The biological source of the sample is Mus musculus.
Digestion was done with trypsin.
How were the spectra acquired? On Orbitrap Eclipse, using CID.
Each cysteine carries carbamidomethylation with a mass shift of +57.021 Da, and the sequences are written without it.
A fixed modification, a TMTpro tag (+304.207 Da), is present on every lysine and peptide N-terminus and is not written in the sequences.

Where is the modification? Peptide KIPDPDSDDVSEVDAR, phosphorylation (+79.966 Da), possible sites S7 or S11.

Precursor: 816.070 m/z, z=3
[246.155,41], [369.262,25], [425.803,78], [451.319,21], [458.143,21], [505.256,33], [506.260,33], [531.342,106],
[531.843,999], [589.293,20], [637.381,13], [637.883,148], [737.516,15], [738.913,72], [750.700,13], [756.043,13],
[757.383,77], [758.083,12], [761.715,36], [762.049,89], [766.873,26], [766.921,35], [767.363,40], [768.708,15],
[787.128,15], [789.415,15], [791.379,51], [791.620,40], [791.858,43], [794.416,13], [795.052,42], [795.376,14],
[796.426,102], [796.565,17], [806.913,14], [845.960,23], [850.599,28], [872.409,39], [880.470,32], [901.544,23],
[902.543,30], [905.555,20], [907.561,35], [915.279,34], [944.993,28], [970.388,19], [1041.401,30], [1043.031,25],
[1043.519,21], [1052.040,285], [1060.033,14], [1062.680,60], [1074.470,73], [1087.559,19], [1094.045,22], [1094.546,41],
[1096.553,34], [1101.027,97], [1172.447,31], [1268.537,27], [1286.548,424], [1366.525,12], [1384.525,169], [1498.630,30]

It is on S11, making the peptide KIPDPDSDDVS[+79.9663]EVDAR. b8²⁺ at 738.913, b9²⁺ at 796.426 and b10²⁺ at 845.960: consistent with S11, not with S7.

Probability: 99%
Marked peaks:
  531.843 b4²⁺
  1286.548 y12-H3PO4
  1052.040 b14-H3PO4²⁺
  1384.525 y12
  637.883 b6²⁺
  796.426 b9²⁺
  1101.027 b14²⁺
  425.803 b2²⁺
  757.383 y7-H3PO4
  1074.470 y10-H3PO4
  738.913 b8²⁺
  1062.680 b4
  246.155 y2
  872.409 y8-H3PO4
  880.470 b11-H3PO4²⁺
  1172.447 y10
  1498.630 y14-H3PO4
  850.599 b2
  944.993 b12-H3PO4²⁺
  369.262 b1²⁺
  845.960 b10²⁺
  1043.519 b13²⁺
  589.293 y5
  970.388 y8
  1087.559 b15-H3PO4²⁺
  737.516 b1
  1366.525 y12-H2O